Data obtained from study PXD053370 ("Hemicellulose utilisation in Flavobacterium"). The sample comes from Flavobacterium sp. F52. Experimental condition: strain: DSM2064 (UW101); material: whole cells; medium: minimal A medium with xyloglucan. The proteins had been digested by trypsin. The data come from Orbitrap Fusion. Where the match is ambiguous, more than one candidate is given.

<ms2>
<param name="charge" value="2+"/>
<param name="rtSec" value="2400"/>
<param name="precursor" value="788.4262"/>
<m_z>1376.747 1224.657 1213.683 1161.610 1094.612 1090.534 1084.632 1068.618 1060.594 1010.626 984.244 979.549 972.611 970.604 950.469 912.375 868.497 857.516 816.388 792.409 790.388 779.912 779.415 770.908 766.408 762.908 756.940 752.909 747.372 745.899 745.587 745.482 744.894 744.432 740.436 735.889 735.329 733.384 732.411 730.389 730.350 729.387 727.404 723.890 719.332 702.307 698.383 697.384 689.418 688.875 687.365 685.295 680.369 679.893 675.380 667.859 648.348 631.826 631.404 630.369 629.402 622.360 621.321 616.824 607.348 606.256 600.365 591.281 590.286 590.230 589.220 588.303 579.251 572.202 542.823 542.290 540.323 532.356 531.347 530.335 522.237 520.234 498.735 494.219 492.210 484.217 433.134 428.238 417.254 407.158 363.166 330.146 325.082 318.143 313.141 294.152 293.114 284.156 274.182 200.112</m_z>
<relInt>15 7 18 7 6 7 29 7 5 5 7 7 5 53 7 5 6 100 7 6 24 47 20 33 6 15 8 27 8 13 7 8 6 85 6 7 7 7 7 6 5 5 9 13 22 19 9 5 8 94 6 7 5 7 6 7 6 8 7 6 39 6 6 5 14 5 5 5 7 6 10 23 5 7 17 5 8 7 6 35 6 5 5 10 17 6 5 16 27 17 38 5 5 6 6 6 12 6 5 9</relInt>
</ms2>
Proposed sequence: AQYENLLDVLNKR [very strong]
Elemental formula: C69H114N20O22 | Monoisotopic mass: 1574.8417 Da | Matched intensity: 57% | Observed mass: 1574.838 Da | Specificity: one end was not made by the enzyme | Order taken from the database: N11-R13
Peak identities: 293.114: internal YE, 363.166: b3, 417.254: y3, 492.210: b4, 520.234: internal YENL, 530.335: y4, 542.823: y9++, 589.220: b5-NH3, 606.256: b5, 607.348: y10++, 629.402: y5, 680.369: y11-NH3++, 688.875: y11++, 702.307: b6-NH3, 719.332: b6, 727.404: y6-NH3, 744.432: y6, 752.909: y12++, 779.415: precursor-H2O++, 779.912: precursor-NH3++, 857.516: y7, 970.604: y8, 1084.632: y9, 1213.683: y10, 1376.747: y11